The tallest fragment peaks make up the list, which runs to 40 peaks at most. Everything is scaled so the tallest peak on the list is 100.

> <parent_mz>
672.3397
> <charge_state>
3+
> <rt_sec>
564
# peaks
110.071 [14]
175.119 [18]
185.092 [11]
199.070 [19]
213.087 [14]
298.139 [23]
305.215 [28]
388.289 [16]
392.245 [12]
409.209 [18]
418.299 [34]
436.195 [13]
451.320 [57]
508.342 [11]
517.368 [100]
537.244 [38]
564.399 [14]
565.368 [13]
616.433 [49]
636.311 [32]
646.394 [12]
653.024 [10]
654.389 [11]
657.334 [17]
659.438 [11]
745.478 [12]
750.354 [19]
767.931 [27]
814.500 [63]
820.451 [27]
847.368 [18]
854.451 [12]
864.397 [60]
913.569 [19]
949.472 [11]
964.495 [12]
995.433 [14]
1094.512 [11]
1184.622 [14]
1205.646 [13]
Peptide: (+304.21)-LVVEC(+57.02)VM(+15.99)NNVTC(+57.02)TR
Probability: 0.99
Mods: a TMTpro tag on the N-terminus, carbamidomethylation on C5, oxidation on M7 and carbamidomethylation on C12; Elemental formula: C76[13C]7H144N22[15N]2O27S3; Calculated monoisotopic mass: 2013.9970 Da; Intensity explained: 45%; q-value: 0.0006; Protein's organism: Homo sapiens; Measured neutral mass: 2013.997 Da; Order not shown by the fragments: C5-M7, C12-T13
Annotated peaks:
y1: 175.119
tag ion: 305.215
b1: 418.299
y3: 436.195
b2: 517.368
y4: 537.244
b3: 616.433
y5: 636.311
b4: 745.478
y6: 750.354
y7-NH3: 847.368
y7: 864.397

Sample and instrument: Derived from Homo sapiens. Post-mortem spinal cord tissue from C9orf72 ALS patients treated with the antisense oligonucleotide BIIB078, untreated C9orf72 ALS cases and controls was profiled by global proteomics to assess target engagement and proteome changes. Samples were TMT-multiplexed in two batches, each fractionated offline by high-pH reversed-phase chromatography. Experimental condition: run type: fraction series; material: spinal cord tissue; extract: high-pH reversed-phase peptide fraction; fraction: 05. Protein digestion was performed with trypsin. Acquired on Orbitrap Astral with HCD.